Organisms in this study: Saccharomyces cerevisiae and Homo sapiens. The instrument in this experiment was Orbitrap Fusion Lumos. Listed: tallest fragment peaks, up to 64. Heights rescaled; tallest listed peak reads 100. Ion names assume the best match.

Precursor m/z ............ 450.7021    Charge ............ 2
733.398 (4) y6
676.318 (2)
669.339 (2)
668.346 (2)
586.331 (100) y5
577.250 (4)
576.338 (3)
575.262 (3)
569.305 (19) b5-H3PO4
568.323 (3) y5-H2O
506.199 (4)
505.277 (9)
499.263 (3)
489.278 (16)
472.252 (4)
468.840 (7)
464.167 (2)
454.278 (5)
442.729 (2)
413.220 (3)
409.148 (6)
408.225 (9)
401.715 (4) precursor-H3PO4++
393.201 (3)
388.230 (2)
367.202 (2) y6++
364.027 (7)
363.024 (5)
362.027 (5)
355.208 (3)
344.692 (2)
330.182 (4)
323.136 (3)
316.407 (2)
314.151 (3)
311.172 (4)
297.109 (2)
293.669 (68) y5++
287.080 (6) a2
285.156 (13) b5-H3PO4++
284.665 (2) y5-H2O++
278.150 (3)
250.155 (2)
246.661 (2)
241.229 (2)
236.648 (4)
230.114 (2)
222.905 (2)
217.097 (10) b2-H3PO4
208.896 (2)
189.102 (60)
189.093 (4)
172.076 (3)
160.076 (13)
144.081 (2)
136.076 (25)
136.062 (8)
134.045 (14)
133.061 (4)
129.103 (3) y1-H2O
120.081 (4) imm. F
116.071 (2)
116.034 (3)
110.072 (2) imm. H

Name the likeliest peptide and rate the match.
S[Phospho]FKHSSK, 0.85

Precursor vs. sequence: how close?
Against the calculated m/z of 450.7024, the error is -0.6 ppm.